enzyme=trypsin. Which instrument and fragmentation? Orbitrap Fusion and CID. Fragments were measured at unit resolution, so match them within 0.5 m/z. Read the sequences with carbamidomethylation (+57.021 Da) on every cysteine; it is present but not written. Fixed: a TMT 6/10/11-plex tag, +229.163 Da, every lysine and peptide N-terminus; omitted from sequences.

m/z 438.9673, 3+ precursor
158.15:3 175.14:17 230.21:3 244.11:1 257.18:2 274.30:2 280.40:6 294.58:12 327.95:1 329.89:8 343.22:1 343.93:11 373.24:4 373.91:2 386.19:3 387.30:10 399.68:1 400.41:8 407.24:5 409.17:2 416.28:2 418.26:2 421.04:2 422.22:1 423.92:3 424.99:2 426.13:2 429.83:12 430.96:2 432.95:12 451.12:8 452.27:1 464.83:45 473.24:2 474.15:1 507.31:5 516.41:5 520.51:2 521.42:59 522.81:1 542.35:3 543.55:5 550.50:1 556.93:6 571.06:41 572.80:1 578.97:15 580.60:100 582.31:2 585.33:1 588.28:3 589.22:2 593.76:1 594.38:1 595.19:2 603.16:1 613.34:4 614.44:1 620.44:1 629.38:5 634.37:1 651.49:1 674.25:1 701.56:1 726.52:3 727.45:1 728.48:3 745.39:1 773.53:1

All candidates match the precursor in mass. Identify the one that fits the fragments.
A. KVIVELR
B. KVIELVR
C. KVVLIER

B
Tally of matched b and y ions: 8 for A, 12 for B and 6 for C.

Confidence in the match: 0.99
Marked peaks: [(175.14, "y1+ +R"), (274.30, "y2+ +V"), (387.30, "y3+ +L"), (516.41, "y4+ +E"), (629.38, "y5+ +I"), (728.48, "y6+ +V"), (294.58, "b1++ +K"), (343.93, "b2++ +V"), (400.41, "b3++ +I"), (464.83, "b4++ +E"), (521.42, "b5++ +L"), (571.06, "b6++ +V"), (158.15, "y1-NH3+"), (257.18, "y2-NH3+"), (432.95, "parent-H2O+++")]